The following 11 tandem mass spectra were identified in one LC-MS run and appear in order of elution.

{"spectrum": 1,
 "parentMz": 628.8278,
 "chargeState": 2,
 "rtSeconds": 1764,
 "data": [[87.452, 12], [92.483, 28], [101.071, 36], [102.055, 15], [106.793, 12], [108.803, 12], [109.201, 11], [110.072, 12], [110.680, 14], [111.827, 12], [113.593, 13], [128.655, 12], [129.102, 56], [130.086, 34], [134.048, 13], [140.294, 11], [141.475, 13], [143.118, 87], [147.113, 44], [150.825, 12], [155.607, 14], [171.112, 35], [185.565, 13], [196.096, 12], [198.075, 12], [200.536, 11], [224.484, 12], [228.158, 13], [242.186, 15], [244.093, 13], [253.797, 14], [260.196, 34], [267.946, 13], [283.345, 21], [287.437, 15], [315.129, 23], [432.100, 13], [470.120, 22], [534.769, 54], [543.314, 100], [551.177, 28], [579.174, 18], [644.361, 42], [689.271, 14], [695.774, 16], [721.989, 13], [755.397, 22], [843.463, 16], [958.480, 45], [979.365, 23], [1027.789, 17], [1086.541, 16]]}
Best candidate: AVQDAQTPEGLK [near certain]
Elemental formula: C53H89N15O20
Peak identities:
101.071,Imm-Q
102.055,Imm-E
129.102,y1-H2O+
130.086,y1-NH3+
143.118,a2+
147.113,y1+
171.112,b2+
242.186,y2-H2O+
244.093,QD internal
260.196,y2+
315.129,QDA internal
534.769,y10-H2O++
543.314,y5+
644.361,y6+
755.397,y7-NH3+
843.463,y8+
958.480,y9+
1086.541,y10+

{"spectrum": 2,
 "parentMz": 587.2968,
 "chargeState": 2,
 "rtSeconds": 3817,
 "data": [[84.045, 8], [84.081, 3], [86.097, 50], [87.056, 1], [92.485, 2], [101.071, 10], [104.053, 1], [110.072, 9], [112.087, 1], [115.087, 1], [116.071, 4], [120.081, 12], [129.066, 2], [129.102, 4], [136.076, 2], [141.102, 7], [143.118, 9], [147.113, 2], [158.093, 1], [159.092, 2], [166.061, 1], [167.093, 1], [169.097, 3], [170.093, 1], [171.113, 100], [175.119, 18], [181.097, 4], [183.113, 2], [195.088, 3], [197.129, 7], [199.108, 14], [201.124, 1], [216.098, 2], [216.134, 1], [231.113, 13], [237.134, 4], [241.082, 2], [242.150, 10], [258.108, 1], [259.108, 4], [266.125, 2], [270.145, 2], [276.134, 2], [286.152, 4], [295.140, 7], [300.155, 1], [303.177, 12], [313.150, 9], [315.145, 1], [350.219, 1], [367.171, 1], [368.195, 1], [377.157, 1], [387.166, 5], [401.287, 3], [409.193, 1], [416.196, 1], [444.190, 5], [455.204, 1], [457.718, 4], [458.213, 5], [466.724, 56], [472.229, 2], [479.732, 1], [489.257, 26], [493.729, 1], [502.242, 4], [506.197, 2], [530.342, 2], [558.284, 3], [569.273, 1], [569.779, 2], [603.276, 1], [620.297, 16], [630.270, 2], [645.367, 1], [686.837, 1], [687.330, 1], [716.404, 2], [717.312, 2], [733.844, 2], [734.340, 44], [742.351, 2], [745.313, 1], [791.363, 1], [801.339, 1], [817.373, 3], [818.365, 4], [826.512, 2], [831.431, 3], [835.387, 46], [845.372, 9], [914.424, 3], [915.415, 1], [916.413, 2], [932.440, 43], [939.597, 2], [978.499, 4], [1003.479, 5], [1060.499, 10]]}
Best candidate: LGAPTNMWQR [near certain]
Elemental formula: C51H80N16O14S
Peak identities:
84.045,Imm-Q-NH3
86.097,Imm-L/I
87.056,Imm-N
101.071,Imm-Q
104.053,Imm-M
112.087,Imm-R-NH3
129.066,GA internal
141.102,AP-CO internal
143.118,a2+
158.093,y1-NH3+
159.092,Imm-W
169.097,AP internal
171.113,b2+
175.119,y1+
181.097,PT-H2O internal
199.108,PT internal
216.098,TN internal
242.150,b3+
270.145,APT internal
286.152,y2-NH3+
295.140,PTN-H2O internal
303.177,y2+
313.150,PTN internal
315.145,WQ internal
409.193,y6-H2O++
444.190,PTNM internal
457.718,y7-H2O++
458.213,y7-NH3++
466.724,y7++
472.229,y3-NH3+
489.257,y3+
493.729,y8-NH3++
502.242,y8++
603.276,y4-NH3+
620.297,y4+
630.270,PTNMW internal
717.312,y5-NH3+
734.340,y5+
817.373,y6-H2O+
818.365,y6-NH3+
835.387,y6+
914.424,y7-H2O+
915.415,y7-NH3+
916.413,y7-NH3+ M+1
932.440,y7+
1003.479,y8+
1060.499,y9+

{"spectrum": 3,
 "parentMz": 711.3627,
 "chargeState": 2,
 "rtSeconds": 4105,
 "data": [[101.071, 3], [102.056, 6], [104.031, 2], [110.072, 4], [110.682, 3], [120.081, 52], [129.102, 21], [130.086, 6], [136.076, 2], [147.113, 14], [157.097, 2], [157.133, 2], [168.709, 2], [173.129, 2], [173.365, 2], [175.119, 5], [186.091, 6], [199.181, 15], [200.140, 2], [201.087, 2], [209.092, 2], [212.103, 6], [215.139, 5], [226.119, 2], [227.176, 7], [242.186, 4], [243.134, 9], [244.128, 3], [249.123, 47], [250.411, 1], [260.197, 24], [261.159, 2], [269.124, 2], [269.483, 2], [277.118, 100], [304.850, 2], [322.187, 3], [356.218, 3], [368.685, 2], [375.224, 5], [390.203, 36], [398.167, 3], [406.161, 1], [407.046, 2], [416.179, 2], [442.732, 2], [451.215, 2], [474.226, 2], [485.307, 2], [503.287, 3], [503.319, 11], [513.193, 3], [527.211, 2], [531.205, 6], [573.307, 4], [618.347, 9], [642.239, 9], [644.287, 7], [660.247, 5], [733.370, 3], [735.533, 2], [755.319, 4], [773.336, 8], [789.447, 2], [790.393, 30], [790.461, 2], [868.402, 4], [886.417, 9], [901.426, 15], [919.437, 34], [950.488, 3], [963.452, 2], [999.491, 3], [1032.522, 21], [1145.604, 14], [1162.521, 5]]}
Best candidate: FELLEGDDKDLK [near certain]
Elemental formula: C63H100N14O23
Peak identities:
102.056,Imm-E
120.081,Imm-F
129.102,y1-H2O+
130.086,y1-NH3+
147.113,y1+
199.181,LL-CO internal
215.139,EL-CO internal
227.176,LL internal
242.186,y2-H2O+
243.134,EL internal
244.128,DK internal
249.123,a2+
260.197,y2+
277.118,b2+
356.218,ELL internal
375.224,y3+
390.203,b3+
416.179,GDDK internal
451.215,y8-H2O++
485.307,y4-H2O+
503.287,b4+
503.319,y4+
573.307,y10++
618.347,y5+
733.370,y6+
790.393,y7+
901.426,y8-H2O+
919.437,y8+
1032.522,y9+
1145.604,y10+
1162.521,b10+

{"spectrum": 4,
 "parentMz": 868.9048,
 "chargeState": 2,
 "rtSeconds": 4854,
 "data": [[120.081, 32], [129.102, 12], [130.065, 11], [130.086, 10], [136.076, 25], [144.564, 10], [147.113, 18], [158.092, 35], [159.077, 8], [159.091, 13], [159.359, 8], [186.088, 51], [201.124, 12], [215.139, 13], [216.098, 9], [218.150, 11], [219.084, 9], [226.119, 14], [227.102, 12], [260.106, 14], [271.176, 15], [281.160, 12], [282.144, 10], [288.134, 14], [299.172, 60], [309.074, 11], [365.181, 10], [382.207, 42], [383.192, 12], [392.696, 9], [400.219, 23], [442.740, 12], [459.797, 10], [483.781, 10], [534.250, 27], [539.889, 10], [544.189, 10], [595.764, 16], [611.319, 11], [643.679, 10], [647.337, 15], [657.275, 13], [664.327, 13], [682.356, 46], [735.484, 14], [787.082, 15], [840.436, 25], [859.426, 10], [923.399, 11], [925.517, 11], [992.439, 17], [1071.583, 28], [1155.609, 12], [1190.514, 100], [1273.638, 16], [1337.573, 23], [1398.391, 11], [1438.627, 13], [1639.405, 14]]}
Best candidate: NALTFPDDSEISNDAK [near certain]
Elemental formula: C73H113N19O30
Peak identities:
120.081,Imm-F
129.102,y1-H2O+
130.086,y1-NH3+
147.113,y1+
158.092,a2+
186.088,b2+
201.124,y2-NH3+
215.139,LT internal
218.150,y2+
271.176,a3+
281.160,b3-H2O+
282.144,b3-NH3+
299.172,b3+
382.207,b4-H2O+
383.192,b4-NH3+
400.219,b4+
534.250,y5+
544.189,PDDSE internal
595.764,y11++
647.337,y6+
657.275,PDDSEI internal
1190.514,y11+
1337.573,y12+
1438.627,y13+

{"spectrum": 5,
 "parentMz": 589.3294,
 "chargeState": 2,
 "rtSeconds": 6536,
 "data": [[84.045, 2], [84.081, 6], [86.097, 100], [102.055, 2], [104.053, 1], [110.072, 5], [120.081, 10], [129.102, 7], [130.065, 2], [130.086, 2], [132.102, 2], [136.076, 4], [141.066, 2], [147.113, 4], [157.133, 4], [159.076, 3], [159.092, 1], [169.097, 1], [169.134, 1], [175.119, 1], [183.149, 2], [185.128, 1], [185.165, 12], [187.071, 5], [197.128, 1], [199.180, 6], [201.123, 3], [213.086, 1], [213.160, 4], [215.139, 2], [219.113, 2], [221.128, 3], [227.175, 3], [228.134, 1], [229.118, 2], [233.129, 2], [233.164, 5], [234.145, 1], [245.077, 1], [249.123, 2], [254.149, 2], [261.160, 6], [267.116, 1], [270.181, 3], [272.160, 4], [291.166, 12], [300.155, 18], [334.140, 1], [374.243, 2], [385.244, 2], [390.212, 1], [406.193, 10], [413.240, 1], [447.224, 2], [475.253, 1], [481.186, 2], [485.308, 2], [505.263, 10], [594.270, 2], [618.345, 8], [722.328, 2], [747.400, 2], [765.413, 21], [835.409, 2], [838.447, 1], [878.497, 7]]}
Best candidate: ADIIFLVDGSK [near certain]
Elemental formula: C54H88N12O17
Peak identities:
84.081,Imm-K-NH3
86.097,Imm-L/I
120.081,Imm-F
129.102,y1-H2O+
130.086,y1-NH3+
147.113,y1+
159.076,a2+
185.165,LV-CO internal
187.071,b2+
199.180,II-CO internal
201.123,DI-CO internal
213.160,LV internal
227.175,II internal
229.118,DI internal
233.164,IF-CO internal
234.145,y2+
261.160,IF internal
272.160,a3+
291.166,y3+
300.155,b3+
374.243,IIF internal
385.244,a4+
406.193,y4+
413.240,b4+
475.253,FLVD internal
505.263,y5+
618.345,y6+
747.400,y7-H2O+
765.413,y7+
878.497,y8+

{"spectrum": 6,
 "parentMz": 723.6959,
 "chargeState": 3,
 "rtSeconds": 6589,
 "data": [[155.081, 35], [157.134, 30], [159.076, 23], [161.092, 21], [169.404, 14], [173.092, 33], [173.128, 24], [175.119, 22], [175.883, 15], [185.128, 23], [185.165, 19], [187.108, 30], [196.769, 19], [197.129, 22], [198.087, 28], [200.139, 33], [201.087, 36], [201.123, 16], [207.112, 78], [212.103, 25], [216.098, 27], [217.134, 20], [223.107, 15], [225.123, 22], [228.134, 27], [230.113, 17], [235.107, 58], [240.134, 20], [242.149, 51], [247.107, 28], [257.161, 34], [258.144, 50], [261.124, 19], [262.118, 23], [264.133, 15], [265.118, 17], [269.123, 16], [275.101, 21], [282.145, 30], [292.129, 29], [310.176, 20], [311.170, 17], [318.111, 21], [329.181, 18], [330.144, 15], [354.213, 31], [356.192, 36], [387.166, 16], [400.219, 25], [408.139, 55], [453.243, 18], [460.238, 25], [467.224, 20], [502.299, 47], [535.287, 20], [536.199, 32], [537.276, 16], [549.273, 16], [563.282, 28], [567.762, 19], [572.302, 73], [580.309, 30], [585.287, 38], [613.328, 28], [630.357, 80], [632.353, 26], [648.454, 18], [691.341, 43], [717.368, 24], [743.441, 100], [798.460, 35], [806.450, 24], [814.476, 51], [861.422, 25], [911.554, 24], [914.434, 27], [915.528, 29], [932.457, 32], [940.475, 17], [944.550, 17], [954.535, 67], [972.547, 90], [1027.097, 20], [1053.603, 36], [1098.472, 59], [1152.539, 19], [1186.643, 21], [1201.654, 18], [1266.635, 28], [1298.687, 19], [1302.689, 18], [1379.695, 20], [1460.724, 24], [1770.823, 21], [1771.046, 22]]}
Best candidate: YAGSALQYEDVGTAIQNLQK [near certain]
Elemental formula: C95H149N25O33
Peak identities:
198.087,AGS-H2O internal
207.112,a2+
212.103,GTA-H2O internal
216.098,AGS internal
230.113,GTA internal
235.107,b2+
257.161,y2-H2O+
258.144,y2-NH3+
264.133,a3+
292.129,b3+
329.181,GSAL internal
356.192,IQN internal
400.219,SALQ internal
408.139,YED internal
502.299,y4+
535.287,a6+
536.199,QYED internal
563.282,b6+
613.328,y5-NH3+
630.357,y5+
691.341,b7+
743.441,y6+
814.476,y7+
915.528,y8+
954.535,y9-H2O+
972.547,y9+
1053.603,y10-H2O+
1098.472,b10+
1186.643,y11+

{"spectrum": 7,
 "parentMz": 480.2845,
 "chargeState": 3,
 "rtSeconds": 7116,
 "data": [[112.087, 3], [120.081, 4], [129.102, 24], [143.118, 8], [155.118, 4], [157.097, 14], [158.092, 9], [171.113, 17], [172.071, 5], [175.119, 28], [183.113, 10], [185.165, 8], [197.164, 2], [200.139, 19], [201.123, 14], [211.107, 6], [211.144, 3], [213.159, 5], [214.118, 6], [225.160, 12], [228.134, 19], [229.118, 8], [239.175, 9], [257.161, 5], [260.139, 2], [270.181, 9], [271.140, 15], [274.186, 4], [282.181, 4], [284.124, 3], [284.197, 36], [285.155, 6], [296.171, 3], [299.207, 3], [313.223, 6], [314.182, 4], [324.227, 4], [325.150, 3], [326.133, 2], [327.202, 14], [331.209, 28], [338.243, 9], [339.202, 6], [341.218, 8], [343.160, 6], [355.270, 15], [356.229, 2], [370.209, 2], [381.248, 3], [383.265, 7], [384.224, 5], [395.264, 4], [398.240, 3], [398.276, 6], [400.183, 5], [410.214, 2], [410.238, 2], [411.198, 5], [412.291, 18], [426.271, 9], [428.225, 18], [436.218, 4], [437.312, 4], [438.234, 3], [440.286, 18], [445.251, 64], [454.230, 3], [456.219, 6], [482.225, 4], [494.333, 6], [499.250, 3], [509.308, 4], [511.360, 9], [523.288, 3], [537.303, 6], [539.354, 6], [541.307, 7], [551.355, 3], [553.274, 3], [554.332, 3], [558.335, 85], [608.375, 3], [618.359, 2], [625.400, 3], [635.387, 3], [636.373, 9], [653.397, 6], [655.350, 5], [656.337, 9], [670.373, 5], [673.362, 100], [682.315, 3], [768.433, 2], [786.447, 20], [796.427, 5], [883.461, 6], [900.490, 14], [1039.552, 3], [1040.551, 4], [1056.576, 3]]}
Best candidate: LGLVGVNLDLNGVR [near certain]
Elemental formula: C63H111N19O19
Peak identities:
112.087,Imm-R-NH3
129.102,VG-CO internal
143.118,a2+
157.097,VG internal
158.092,y1-NH3+
171.113,b2+
172.071,NG internal
175.119,y1+
185.165,LV-CO internal
200.139,NL-CO internal
201.123,LD-CO internal
213.159,LV internal
214.118,VN internal
228.134,NL internal
229.118,LD internal
257.161,y2-NH3+
270.181,GLV internal
271.140,GVN internal
274.186,y2+
284.197,b3+
285.155,LNG internal
314.182,y3-NH3+
327.202,VNL internal
331.209,y3+
343.160,NLD internal
355.270,a4+
370.209,VGVN internal
383.265,b4+
384.224,GVNL internal
400.183,DLNG internal
412.291,a5+
428.225,y4-NH3+
440.286,b5+
445.251,y4+
511.360,a6+
539.354,b6+
541.307,y5-NH3+
558.335,y5+
625.400,a7+
635.387,b7-H2O+
636.373,b7-NH3+
653.397,b7+
655.350,y6-H2O+
656.337,y6-NH3+
673.362,y6+
768.433,y7-H2O+
786.447,y7+
883.461,y8-NH3+
900.490,y8+
1039.552,y10-NH3+
1040.551,y10-NH3+ M+1
1056.576,y10+

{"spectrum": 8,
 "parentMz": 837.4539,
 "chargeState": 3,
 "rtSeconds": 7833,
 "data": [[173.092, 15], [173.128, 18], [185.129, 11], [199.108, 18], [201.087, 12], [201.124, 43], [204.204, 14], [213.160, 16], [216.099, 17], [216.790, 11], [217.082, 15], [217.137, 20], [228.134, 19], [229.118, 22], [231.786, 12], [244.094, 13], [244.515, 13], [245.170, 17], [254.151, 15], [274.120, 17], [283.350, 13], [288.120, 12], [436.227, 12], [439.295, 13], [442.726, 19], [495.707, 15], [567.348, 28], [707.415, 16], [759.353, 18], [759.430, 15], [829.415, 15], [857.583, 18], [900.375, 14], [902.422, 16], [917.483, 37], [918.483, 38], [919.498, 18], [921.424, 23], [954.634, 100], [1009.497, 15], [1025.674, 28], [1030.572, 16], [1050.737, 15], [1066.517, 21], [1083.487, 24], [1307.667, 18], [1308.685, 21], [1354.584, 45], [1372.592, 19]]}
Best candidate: SAGVAFHSYYMASIAPTLLAALKK [very likely]
Elemental formula: C117H184N28O31S
Peak identities:
216.099,b3+
228.134,AGV internal
567.348,PTLLAA internal
857.583,y8+
902.422,b9-H2O+
954.634,y9+
1025.674,y10+
1083.487,b10+
1354.584,b13-H2O+
1372.592,b13+

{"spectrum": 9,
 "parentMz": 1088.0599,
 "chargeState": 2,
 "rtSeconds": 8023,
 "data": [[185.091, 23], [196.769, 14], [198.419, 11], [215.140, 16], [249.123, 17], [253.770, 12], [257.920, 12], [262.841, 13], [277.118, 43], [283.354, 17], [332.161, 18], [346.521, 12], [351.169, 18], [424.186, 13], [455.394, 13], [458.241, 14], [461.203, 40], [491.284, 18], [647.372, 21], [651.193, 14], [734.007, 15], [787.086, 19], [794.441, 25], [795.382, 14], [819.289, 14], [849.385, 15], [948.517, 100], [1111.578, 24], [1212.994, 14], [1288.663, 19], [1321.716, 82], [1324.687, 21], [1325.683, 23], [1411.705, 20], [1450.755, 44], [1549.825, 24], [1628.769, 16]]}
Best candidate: FETTFVEPLYPGFGVGTSVK [very likely]
Elemental formula: C104H151N21O30
Peak identities:
249.123,a2+
277.118,b2+
458.241,PGFGV internal
461.203,b4-H2O+
491.284,y5+
647.372,y7+
794.441,y8+
948.517,y10+
1111.578,y11+
1321.716,y13+
1450.755,y14+
1549.825,y15+

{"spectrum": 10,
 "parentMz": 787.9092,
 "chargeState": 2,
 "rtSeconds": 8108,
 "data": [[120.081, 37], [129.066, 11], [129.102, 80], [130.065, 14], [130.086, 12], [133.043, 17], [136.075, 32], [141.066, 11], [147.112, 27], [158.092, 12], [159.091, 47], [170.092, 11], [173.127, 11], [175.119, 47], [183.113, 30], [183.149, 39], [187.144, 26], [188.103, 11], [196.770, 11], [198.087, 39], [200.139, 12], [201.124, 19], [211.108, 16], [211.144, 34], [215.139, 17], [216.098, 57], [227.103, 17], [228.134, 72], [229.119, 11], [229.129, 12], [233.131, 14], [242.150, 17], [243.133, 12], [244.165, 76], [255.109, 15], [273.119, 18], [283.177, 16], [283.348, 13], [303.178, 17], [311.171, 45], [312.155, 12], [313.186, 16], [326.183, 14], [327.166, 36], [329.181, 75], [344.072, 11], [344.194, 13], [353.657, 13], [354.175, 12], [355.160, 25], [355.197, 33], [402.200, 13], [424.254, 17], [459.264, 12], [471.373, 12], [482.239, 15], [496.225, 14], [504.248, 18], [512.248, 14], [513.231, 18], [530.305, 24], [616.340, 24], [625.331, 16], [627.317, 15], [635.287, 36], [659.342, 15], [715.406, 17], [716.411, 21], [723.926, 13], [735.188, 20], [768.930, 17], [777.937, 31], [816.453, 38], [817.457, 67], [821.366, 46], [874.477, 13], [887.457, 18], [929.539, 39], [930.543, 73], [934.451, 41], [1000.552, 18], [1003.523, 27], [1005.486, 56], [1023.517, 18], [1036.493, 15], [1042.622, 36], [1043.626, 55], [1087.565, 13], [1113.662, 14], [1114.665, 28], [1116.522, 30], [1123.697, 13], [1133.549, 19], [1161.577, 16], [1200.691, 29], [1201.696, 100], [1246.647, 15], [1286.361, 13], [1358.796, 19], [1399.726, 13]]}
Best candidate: LNTLQALWMMEPK [near certain]
Elemental formula: C71H115N17O19S2
Peak identities:
129.102,y1-H2O+
130.086,y1-NH3+
147.112,y1+
159.091,Imm-W
200.139,a2+
211.108,b2-NH3+
228.134,b2+
244.165,y2+
311.171,b3-H2O+
312.155,b3-NH3+
313.186,LQA internal
329.181,b3+
355.197,y3-H2O+
424.254,b4-H2O+
504.248,y4+
635.287,y5+
821.366,y6+
934.451,y7+
1005.486,y8+
1116.522,y9-NH3+
1133.549,y9+

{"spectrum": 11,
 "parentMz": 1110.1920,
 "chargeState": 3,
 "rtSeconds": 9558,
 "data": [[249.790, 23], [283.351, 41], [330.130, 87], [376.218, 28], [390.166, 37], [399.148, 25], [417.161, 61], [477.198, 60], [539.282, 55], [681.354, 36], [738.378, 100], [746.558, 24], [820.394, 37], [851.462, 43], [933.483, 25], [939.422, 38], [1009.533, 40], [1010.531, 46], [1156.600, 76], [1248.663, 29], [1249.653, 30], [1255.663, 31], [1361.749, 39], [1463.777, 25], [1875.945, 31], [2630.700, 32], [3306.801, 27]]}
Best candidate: [Acetyl]-SAESPEYSPFFAVMGASAAMVFSALGAAYGTAK [very likely]
Elemental formula: C151H222N34O47S2
Peak identities:
330.130,b3+
376.218,y4+
390.166,PEY internal
399.148,b4-H2O+
417.161,b4+
477.198,SPEY internal
539.282,y5+
681.354,y7+
738.378,y8+
851.462,y9+
1009.533,y11+
1010.531,y11+ M+1
1156.600,y12+
1255.663,y13+

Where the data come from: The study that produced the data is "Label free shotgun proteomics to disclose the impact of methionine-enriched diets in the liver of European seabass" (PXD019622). Organism: Dicentrarchus labrax. European seabass juveniles were fed plant-based diets with four dietary methionine levels (0.77%, 1%, 1.36% and 1.66% w/w; 1% is the reference diet) for 85 days in triplicate tanks. Liver proteomes of three fish per tank (nine per diet) were compared by label-free shotgun proteomics to assess the hepatic response to methionine supplementation. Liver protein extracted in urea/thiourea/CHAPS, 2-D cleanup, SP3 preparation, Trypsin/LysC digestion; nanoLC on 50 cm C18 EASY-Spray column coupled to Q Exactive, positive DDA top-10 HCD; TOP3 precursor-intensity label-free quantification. Enzyme used for proteolysis: trypsin. Recorded on Q Exactive.